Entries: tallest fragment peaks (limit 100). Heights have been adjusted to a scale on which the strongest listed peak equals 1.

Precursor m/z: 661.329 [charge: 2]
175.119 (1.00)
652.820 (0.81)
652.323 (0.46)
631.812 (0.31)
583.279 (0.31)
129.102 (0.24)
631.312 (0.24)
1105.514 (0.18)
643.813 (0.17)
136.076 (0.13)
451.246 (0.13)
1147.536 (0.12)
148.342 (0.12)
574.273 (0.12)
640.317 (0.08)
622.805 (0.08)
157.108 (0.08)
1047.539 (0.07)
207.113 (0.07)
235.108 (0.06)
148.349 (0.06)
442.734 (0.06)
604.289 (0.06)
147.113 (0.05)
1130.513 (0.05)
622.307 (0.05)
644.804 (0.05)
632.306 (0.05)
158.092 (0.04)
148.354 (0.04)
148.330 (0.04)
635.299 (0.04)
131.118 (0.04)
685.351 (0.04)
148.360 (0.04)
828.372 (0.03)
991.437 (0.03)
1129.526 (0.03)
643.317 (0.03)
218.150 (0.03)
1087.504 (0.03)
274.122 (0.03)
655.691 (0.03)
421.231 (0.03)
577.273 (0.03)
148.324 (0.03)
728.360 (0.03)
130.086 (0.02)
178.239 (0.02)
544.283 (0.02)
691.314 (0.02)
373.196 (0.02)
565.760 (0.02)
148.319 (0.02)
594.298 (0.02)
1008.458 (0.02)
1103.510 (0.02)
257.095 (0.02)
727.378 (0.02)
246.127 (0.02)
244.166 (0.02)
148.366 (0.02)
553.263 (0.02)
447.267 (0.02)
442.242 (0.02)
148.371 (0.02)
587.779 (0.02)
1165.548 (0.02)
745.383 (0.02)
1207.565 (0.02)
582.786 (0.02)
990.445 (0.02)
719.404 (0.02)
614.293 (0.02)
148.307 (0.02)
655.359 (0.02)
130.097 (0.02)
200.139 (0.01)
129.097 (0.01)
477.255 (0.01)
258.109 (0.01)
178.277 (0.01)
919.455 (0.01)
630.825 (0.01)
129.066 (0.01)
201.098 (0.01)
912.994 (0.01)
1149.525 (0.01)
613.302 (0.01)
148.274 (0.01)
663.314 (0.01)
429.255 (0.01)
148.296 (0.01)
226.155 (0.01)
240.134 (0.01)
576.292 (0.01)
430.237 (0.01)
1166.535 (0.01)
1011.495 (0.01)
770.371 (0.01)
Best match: YAADRNHYRR (confident, 99%)
Formula: C56H84N22O16 | Calculated mass: 1320.6436 Da | Bonds covered: 7 of 9 | Taxon: Homo sapiens | Neutral mass: 1320.643 Da | Stretches of unproven order: Y1-A2, A3-D4
Fragment matches: 136.076 -> imm Y; 157.108 -> y1-18; 158.092 -> y1-17; 175.119 -> y1; 207.113 -> a2; 235.108 -> b2; 258.109 -> int(AAD); 373.196 -> y5^2+; 442.734 -> y6-17^2+; 451.246 -> y6^2+; 477.255 -> y3-17; 544.283 -> y8^2+; 565.760 -> b9-17^2+; 574.273 -> b9^2+; 577.273 -> b5; 652.323 -> p-18^2+; 652.820 -> p-17^2+; 691.314 -> b6; 728.360 -> y5-17; 745.383 -> y5; 828.372 -> b7; 991.437 -> b8; 1129.526 -> b9-18; 1130.513 -> b9-17; 1147.536 -> b9

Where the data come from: The sample analysed here came from Homo sapiens. Digestion protease: trypsin. The instrument in this experiment was Orbitrap Fusion Lumos; ions were fragmented by HCD.